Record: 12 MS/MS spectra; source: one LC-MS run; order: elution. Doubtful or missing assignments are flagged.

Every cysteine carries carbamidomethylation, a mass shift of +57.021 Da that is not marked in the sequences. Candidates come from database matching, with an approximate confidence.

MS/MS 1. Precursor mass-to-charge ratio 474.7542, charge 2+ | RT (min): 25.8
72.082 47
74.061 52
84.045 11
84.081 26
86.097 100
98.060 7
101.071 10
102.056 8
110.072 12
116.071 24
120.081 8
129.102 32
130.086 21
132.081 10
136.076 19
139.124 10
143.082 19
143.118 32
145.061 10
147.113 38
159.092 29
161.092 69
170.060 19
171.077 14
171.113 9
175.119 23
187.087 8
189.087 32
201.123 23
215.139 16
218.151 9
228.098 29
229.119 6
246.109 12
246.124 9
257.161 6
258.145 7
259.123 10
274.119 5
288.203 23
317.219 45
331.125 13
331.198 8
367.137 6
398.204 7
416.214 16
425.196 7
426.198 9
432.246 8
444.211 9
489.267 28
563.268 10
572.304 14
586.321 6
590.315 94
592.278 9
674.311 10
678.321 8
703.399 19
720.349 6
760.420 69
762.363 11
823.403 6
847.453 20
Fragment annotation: 147.11 y1 +K | 317.22 y3 +GI | 432.25 y4 +D | 489.27 y5 +G | 590.32 y6 +T | 703.40 y7 +I | 760.42 y8 +G | 847.45 y9 +S | 189.09 b2 +TS | 246.11 b3 +G | 129.10 y1-H2O | 130.09 y1-NH3 | 572.30 y6-H2O | 171.08 b2-H2O | 228.10 b3-H2O | 74.06 a1 | 161.09 a2 | 143.12 internal GI-CO | 145.06 internal SG | 171.11 internal GI | 215.14 internal IT | 258.15 internal SGI | 331.13 internal TGDG | 84.08 immonium K-NH3 | 86.10 immonium L/I
Match: TSGITGDGIK
Match probability: 0.99
Bonds covered: 8 of 9
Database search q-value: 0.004
Neutral mass: 947.494 Da
Residues the ladder does not order: G8-I9

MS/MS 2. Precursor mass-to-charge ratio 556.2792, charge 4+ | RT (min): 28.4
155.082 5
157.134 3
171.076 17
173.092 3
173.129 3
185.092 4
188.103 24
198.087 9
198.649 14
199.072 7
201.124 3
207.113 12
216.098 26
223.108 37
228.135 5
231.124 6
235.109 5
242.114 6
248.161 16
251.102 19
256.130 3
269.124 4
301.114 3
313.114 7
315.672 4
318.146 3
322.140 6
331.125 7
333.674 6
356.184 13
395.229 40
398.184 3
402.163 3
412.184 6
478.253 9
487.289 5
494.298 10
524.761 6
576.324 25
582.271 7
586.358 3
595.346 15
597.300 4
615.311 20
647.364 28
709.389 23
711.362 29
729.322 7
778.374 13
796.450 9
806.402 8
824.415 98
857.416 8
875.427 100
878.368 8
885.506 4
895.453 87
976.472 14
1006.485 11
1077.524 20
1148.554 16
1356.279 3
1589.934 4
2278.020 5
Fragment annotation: 478.25 y4 | 615.31 y5 +H | 778.37 y6 +Y | 875.43 y7 +P | 976.47 y8 +T | 1077.52 y9 +T | 1148.55 y10 +A | 711.36 b6 | 356.18 b6^2 | 597.30 y5-H2O | 857.42 y7-H2O | 576.32 b5-CH4SO | 647.36 b6-CH4SO | 322.14 internal SYA | 398.18 internal PYH | 729.32 internal PYHTTE
Match: KHVQM(+15.99)AISYATTPYHTTEK
Match probability: 0.90
Bonds covered: 8 of 18
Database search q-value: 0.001
Neutral mass: 2221.088 Da
Residues the ladder does not order: K1-A6, I7-Y9, T16-K19

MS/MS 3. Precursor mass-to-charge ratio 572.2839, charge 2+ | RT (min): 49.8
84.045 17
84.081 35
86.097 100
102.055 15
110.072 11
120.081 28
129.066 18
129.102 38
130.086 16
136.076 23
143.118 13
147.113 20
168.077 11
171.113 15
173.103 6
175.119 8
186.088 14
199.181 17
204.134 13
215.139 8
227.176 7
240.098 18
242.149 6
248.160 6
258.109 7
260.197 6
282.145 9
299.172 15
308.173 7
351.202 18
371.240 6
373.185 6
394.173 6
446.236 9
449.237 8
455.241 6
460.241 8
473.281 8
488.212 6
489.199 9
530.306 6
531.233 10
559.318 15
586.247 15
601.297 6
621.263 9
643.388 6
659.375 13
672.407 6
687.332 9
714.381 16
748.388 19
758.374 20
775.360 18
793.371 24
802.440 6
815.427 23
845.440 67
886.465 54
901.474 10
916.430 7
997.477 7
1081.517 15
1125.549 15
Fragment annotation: 147.11 y1 +K | 204.13 y2 +G | 351.20 y3 +F | 488.21 y4 +D(+21.98) | 601.30 y5 +I | 714.38 y6 +L | 815.43 y7 +T | 886.47 y8 +A | 258.11 b2 +EQ | 793.37 b7 | 129.10 y1-H2O | 130.09 y1-NH3 | 240.10 b2-H2O | 775.36 b7-H2O | 102.06 a1 | 84.05 immonium E-H2O | 84.08 immonium K-NH3 | 86.10 immonium L/I | 120.08 immonium F
Match: EQATLIDFGK + a sodium ion in place of a proton (+21.982 Da) (site open)
Match probability: 0.90
Neutral mass: 1142.553 Da

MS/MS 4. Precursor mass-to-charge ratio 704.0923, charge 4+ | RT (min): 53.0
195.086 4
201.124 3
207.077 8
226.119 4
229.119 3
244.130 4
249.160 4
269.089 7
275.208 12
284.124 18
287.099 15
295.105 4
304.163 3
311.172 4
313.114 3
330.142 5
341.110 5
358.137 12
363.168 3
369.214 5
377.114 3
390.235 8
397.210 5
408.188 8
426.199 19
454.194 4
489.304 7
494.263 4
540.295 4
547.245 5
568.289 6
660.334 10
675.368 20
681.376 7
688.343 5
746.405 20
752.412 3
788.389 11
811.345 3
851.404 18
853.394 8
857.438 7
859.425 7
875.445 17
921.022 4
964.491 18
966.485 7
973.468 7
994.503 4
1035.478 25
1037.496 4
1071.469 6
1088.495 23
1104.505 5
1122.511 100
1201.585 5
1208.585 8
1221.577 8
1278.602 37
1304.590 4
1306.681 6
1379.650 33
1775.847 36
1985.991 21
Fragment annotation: 275.21 y2 +KK | 390.24 y3 +D | 489.30 y4 +V | 675.37 y6 +GE | 746.41 y7 +A | 875.45 y8 +E | 1035.48 y9 +C | 1122.51 y10 +S | 1221.58 y11 +V | 1278.60 y12 +G | 1379.65 y13 +T | 1775.85 y17 | 1985.99 y19 +PL | 287.10 b3 +N(+0.98)GN | 358.14 b4 +A | 857.44 y8-H2O | 1104.51 y10-H2O | 269.09 b3-H2O | 341.11 b4-NH3 | 454.19 b5-NH3 | 811.35 b8-NH3 | 1304.59 b13-NH3 | 330.14 a4 | 195.09 internal GH | 201.12 internal DI-CO | 229.12 internal DI | 244.13 internal DK | 284.12 internal PAD | 377.11 internal SCE | 397.21 internal LPAD | 494.26 internal PLPAD
Match: N(+0.98)GNALYGHPLPADITGVSCEAGEVDKK
Match probability: 0.45
Other candidates: NGN(+0.98)ALYGHPLPADITGVSCEAGEVDKK (confidence 0.45)
Neutral mass: 2812.340 Da

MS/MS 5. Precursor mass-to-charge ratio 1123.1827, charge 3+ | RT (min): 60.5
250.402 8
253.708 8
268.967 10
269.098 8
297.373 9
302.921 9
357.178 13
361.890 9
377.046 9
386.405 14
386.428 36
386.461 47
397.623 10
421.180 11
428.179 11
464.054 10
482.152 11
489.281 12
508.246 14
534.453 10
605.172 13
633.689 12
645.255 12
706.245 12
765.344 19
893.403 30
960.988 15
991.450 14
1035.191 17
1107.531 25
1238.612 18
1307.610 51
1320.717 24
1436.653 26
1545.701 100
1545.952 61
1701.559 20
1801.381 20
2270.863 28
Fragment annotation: 508.25 y4 | 765.34 y6 +EQ | 893.40 y7 +Q | 1107.53 y9 +TL | 1307.61 y11 +AE | 1436.65 y12 +E | 428.18 b5-H2O | 357.18 internal ELN
Match: SSEAAENSGDITGGQGELNLEAETLQEQTEMK at M+1
Match probability: 0.55
Neutral mass: 3366.526 Da (M+1 peak)

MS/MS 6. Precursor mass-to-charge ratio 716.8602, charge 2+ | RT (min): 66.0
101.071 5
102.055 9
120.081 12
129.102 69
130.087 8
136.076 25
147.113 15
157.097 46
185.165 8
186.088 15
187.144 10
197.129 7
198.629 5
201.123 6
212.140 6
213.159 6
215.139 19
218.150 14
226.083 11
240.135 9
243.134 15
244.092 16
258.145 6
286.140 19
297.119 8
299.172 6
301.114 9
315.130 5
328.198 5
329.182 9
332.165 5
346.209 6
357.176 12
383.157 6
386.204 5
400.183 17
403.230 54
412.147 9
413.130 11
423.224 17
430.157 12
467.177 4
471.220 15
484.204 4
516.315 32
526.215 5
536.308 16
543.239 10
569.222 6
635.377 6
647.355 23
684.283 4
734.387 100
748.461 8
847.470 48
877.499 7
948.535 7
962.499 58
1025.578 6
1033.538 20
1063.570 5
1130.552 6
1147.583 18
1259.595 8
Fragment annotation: 147.11 y1 +K | 218.15 y2 +A | 346.21 y3 +Q | 403.23 y4 +G | 516.32 y5 +L | 647.36 y6 +M | 734.39 y7 +S | 847.47 y8 +I | 962.50 y9 +D | 1033.54 y10 +A | 1147.58 y11 +N | 157.10 b1 +(+43.01)-L | 286.14 b2 +E | 400.18 b3 +N | 471.22 b4 +A | 130.09 y1-NH3 | 201.12 y2-NH3 | 328.20 y3-H2O | 329.18 y3-NH3 | 386.20 y4-NH3 | 1130.55 y11-NH3 | 1259.60 y12-NH3 | 383.16 b3-NH3 | 569.22 b5-NH3 | 129.10 a1 | 258.15 a2 | 186.09 internal NA | 226.08 internal EN-H2O | 244.09 internal EN | 297.12 internal ENA-H2O | 299.17 internal LGQ | 301.11 internal NAD | 315.13 internal ENA | 332.17 internal ISM | 430.16 internal ENAD | 101.07 immonium Q | 102.06 immonium E
Match: (+43.01)-LENADISMLGQAK
Match probability: 0.85
Bonds covered: 12 of 12
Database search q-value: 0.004
Neutral mass: 1431.706 Da
Residues the ladder does not order: none

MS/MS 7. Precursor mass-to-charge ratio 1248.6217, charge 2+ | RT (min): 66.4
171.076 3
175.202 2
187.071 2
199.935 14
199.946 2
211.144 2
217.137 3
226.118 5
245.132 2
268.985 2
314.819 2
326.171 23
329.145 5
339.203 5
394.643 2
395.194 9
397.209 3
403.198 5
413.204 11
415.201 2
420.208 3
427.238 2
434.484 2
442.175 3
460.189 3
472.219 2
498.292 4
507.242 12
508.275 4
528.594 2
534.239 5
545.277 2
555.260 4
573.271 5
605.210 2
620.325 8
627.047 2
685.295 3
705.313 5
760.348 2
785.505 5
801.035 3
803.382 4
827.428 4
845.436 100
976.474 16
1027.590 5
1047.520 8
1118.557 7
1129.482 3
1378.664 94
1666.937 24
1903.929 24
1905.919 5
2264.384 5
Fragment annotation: 420.21 y4 | 507.24 y5 +S | 620.33 y6 +I | 845.44 y8 +PQ | 976.47 y9 +M | 1047.52 y10 +A | 1118.56 y11 +A | 1378.66 y13 +PY | 1903.93 y18 | 245.13 b2 +MI | 827.43 y8-H2O | 415.20 b4-H2O | 573.27 b6-H2O | 217.14 a2 | 187.07 internal GE | 211.14 internal PL | 226.12 internal PQ | 326.17 internal PLD | 339.20 internal PQI | 397.21 internal APLD | 403.20 internal PYAA | 413.20 internal PLDS | 534.24 internal PYAAM
Match: MITSSAPLDSIPYAAMPQISSGEK at M+2
Match probability: 0.90
Bonds covered: 10 of 23
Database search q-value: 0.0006
Neutral mass: 2495.229 Da (M+2 peak)
Residues the ladder does not order: M1-I2, T3-A6, P7-I11, P12-Y13, P17-Q18, S21-K24

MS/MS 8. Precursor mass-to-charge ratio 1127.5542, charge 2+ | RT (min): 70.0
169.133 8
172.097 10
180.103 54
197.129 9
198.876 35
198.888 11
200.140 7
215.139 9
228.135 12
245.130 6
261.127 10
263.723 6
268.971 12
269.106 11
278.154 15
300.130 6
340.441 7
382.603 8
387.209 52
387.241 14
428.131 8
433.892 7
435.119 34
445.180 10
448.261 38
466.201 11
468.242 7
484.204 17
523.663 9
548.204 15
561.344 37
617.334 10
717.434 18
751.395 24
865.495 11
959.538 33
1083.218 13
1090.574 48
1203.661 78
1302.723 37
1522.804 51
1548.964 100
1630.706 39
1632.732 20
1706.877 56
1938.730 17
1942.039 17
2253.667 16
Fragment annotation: 278.15 y2 +MK | 448.26 y4 +AV | 561.34 y5 +I | 717.43 y7 +GV | 959.54 y9 +NQ | 1090.57 y10 +M | 1203.66 y11 +L | 1302.72 y12 +V | 1522.80 y14 +GY | 261.13 b2 +LM(+15.99) | 548.20 b5 +N(+0.98)GD | 197.13 b2-CH4SO | 484.20 b5-CH4SO | 245.13 internal LM | 300.13 internal NQG | 435.12 internal M(+15.99)N(+0.98)GD | 617.33 internal PSGYVL
Match: LM(+15.99)N(+0.98)GDPSGYVLMNQGVIAVMK
Match probability: 0.90
Bonds covered: 11 of 20
Neutral mass: 2253.094 Da
Residues the ladder does not order: L1-M2, N3-D5, P6-S7, G8-Y9, N13-Q14, G15-V16, A18-V19, M20-K21

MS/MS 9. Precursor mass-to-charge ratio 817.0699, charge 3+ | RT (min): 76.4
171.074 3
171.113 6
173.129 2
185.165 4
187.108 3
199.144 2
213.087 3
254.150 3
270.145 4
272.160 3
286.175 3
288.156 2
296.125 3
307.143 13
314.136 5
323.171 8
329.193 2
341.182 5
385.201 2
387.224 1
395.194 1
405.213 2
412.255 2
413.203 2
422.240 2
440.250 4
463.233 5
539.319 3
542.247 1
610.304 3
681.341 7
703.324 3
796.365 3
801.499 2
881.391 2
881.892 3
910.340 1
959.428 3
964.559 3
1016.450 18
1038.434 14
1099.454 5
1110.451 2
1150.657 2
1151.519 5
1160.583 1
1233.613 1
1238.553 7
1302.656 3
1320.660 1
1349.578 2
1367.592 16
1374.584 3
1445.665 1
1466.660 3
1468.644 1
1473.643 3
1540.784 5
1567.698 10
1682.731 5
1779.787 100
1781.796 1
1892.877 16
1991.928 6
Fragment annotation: 307.14 y2 +CK | 463.23 y4 +GV | 610.30 y5 +F | 681.34 y6 +A | 796.37 y7 +D | 959.43 y8 +Y | 1016.45 y9 +G | 1367.59 y12 +E(+21.98)SI | 1466.66 y13 +V | 1567.70 y14 +T | 1682.73 y15 +D | 1779.79 y16 +P | 1892.88 y17 +I | 1991.93 y18 +V | 171.11 b2 +GL | 272.16 b3 +T | 1320.66 b13 | 1349.58 y12-H2O | 881.39 y16-H2O^2 | 881.89 y16-NH3^2 | 254.15 b3-H2O | 341.18 b4-H2O | 440.25 b5-H2O | 539.32 b6-H2O | 1302.66 b13-H2O | 187.11 internal SV | 199.14 internal VV | 213.09 internal PD | 270.15 internal TSV-H2O | 286.18 internal SVV | 288.16 internal TSV | 296.13 internal PDT-H2O | 314.14 internal PDT | 387.22 internal TSVV | 413.20 internal PDTV
Match: GLTSVVIPDTVESIGYDAFGVCK with a sodium ion in place of a proton (+21.982 Da); the site is not settled
Match probability: 0.90
Neutral mass: 2448.188 Da

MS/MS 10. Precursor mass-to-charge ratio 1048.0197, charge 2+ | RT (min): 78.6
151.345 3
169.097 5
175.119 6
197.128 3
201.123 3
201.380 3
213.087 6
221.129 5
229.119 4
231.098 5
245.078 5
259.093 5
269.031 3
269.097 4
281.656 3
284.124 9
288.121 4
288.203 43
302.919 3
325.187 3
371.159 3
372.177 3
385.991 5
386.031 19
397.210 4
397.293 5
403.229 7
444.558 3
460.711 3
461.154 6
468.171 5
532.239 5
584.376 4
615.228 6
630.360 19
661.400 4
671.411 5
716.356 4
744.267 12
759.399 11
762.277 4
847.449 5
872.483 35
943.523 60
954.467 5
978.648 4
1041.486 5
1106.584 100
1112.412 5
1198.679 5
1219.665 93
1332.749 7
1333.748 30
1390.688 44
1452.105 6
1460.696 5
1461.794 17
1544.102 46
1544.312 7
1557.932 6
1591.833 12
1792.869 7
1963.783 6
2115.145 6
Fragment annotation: 175.12 y1 +R | 288.20 y2 +L | 403.23 y3 +D | 630.36 y5 +QV | 759.40 y6 +E | 872.48 y7 +L | 943.52 y8 +A | 1106.58 y9 +Y | 1219.67 y10 +L | 1332.75 y11 +I | 1461.79 y12 +E | 231.10 b2 +ET | 762.28 b7 | 213.09 b2-H2O | 284.12 b3-H2O | 371.16 b4-H2O | 615.23 b6-H2O | 744.27 b7-H2O | 201.12 internal DL-CO | 229.12 internal DL | 245.08 internal DE | 259.09 internal EE | 372.18 internal EEI | 461.15 internal SDEE | 1333.75 y11 isotope
Match: ETASDEEILYALEQVDLR at M+1
Match probability: 0.99
Bonds covered: 12 of 17
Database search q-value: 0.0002
Neutral mass: 2094.025 Da (M+1 peak)
Residues the ladder does not order: E1-T2, A3-E6, Q14-V15

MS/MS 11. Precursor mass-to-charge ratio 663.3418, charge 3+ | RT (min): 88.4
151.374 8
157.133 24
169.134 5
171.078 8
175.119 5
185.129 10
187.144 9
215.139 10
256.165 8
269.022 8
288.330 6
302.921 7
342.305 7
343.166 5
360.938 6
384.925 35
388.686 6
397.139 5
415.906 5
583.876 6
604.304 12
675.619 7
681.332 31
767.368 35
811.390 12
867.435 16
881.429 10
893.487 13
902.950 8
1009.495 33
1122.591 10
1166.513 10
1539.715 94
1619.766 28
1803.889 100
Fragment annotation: 175.12 y1 +R | 604.30 y6 | 767.37 y7 +Y | 1619.77 y14 | 1803.89 y16 +AI | 185.13 b2 +AL | 256.17 b3 +A | 881.43 b8 | 1009.50 b9 +Q | 157.13 a2
Match: ALAIDDFLQIVYASSSPR, carrying a sodium ion in place of a proton (+21.982 Da) at an undetermined site
Match probability: 0.90
Neutral mass: 1987.004 Da

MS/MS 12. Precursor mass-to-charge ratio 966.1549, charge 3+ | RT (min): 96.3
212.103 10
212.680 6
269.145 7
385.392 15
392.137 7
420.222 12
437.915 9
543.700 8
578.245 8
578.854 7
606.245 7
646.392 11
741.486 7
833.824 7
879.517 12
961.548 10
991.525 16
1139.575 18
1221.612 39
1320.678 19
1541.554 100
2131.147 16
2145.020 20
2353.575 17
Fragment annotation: 420.22 y4 | 646.39 y6 +LI | 991.53 y9 +MVD | 1221.61 y11 +TE | 1320.68 y12 +V
Match: SGPRAGYVEYPNVSVVTEMVDLISASR
Match probability: 0.60
Neutral mass: 2895.443 Da

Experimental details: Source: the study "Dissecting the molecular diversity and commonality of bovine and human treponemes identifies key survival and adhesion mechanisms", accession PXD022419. Recorded for this sample: organism: Treponema phagedenis; material: cell pellet. The digesting enzyme was trypsin. The measurements were made on Q Exactive.